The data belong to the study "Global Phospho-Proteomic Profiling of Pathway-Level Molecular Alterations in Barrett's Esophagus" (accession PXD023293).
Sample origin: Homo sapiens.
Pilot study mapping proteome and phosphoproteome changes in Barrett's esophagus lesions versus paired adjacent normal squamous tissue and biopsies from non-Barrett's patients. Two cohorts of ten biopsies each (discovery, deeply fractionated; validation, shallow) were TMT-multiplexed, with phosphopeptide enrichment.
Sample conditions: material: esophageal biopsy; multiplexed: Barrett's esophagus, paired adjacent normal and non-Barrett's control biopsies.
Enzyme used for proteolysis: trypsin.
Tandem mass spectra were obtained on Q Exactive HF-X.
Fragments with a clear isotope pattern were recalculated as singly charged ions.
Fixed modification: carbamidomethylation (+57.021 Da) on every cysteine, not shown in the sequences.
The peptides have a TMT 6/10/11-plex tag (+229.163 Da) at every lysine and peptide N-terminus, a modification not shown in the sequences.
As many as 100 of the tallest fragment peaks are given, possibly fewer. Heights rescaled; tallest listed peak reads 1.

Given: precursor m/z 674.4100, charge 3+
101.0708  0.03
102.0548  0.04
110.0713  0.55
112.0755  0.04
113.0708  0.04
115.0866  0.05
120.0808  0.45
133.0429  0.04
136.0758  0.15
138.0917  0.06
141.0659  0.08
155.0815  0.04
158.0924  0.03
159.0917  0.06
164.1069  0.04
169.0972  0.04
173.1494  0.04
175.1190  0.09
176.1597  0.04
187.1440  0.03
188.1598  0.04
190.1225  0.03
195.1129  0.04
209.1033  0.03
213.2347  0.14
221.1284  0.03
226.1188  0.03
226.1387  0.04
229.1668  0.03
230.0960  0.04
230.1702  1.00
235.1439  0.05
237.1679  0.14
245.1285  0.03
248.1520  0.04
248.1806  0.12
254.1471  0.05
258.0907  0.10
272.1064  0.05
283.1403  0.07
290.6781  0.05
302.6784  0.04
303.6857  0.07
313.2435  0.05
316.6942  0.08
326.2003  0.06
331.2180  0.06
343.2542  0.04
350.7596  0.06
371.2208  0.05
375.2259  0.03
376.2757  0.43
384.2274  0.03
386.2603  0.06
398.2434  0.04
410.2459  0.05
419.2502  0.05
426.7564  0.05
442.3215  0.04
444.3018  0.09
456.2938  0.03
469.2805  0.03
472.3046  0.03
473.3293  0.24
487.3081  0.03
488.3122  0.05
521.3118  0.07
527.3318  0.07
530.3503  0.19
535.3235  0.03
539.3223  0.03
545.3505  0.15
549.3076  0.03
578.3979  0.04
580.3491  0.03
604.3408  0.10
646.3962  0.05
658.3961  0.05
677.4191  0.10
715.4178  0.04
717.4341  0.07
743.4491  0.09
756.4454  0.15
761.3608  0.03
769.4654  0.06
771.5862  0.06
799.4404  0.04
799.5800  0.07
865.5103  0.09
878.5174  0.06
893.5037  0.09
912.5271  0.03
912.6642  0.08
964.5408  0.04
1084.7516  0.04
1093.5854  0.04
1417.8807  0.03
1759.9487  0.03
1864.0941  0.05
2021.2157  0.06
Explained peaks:
imm(F) 120.08
y1-NH3 158.09
y1 175.12
whole tag 230.17
b1 343.25
b2²⁺ 350.76
b7²⁺ 578.40
y6 604.34
a3 771.59
b3 799.58
b4 912.66
b6 1084.75
b9 1417.88
parent 2021.22
Best candidate: LKVLATAFDTTLGGR
Estimated confidence: strong, 90%
Elemental formula: C86[13C]8H159N21[15N]2O25
Calculated monoisotopic mass: 2020.2087 Da
Precursor error: -0.2 ppm
Explained intensity: 27%
Backbone bonds with an ion: 8 of 14
From protein: Heat shock 70 kDa protein 4 (HSPA4, P34932)
Precursor neutral mass: 2020.208 Da